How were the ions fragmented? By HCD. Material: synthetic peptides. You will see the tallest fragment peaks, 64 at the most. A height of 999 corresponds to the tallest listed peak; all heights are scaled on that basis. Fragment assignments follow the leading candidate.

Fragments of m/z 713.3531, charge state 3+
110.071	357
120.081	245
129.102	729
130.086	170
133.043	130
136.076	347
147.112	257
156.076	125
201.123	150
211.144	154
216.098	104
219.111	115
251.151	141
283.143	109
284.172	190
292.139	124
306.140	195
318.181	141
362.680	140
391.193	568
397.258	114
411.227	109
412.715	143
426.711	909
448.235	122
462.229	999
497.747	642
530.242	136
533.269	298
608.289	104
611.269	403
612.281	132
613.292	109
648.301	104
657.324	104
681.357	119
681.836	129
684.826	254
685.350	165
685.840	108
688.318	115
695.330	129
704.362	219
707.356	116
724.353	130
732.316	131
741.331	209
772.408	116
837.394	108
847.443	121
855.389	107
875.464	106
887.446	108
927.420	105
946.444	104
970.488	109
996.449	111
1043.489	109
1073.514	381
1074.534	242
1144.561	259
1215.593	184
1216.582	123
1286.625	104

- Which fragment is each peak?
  {"b9 2+": 462.229, "b8 2+": 426.711, "y1-H2O": 129.102, "b10 2+": 497.747, "b7 2+": 391.193, "b5": 611.269, "y9": 1073.514, "Imm-H": 110.071, "b11 2+": 533.269, "y10": 1144.561, "y1": 147.112, "Imm-F": 120.081, "b15 2+": 741.331, "b5 2+": 306.140, "y2": 284.172, "y11": 1215.593, "y1-NH3": 130.086, "int(HL)": 251.151, "b6 2+": 362.680, "b15-H2O 2+": 732.316, "b6": 724.353, "precursor-H2O 3+": 707.356, "y3": 397.258, "y7": 887.446, "y12": 1286.625}

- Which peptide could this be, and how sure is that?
  ERGMHLGAAAAGEDDLFLHK (confident)

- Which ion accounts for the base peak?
  It is b9 2+ at m/z 462.229: the first 9 residues (ERGMHLGAA), charge 2+.